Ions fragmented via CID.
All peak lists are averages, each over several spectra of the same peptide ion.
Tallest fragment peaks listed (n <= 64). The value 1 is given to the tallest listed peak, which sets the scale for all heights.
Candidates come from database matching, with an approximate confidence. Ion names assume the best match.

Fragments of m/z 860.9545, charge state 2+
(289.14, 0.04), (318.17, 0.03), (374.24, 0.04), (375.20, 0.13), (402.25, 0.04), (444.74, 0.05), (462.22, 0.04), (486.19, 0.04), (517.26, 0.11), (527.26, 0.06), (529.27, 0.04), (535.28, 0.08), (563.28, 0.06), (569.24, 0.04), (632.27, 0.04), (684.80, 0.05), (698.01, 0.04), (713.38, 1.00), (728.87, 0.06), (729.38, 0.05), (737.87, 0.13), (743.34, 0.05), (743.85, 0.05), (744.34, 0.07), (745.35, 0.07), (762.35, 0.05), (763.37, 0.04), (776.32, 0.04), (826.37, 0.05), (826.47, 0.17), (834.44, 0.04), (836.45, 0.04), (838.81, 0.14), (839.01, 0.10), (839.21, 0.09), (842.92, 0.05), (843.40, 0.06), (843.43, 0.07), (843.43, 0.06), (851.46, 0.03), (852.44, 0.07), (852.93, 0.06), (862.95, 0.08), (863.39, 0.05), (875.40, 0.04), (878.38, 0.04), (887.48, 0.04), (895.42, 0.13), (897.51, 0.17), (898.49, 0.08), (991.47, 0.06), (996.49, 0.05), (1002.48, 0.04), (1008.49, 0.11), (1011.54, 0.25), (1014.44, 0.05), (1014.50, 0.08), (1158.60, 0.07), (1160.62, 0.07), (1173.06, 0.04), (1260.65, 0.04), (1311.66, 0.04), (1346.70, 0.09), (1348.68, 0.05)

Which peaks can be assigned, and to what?
402.25 [y3] | 517.26 [y4] | 713.38 [y6] | 826.47 [y7] | 897.51 [y8] | 1011.54 [y9] | 1158.60 [y10] | 1346.70 [y12] | 737.87 [y13^2] | 375.20 [b3] | 462.22 [b4] | 563.28 [b5] | 895.42 [b8] | 1008.49 [b9] | 728.87 [y13-18^2] | 729.38 [y13-17^2] | 878.38 [b8-17] | 991.47 [b9-17] | 535.28 [a5] | 852.44 [prec-17^2] | 898.49 [y8 M+1]

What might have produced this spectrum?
{"FVQSTFNALPVDQVR": "99%"}

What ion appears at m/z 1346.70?
Peak at m/z 1346.70, assigned y12: the last 12 residues (STFNALPVDQVR), charge 1+.

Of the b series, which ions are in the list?
b3, b4, b5, b8 and b9.

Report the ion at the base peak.
At m/z 713.38: y6, corresponding to the last 6 residues (PVDQVR), charge 1+.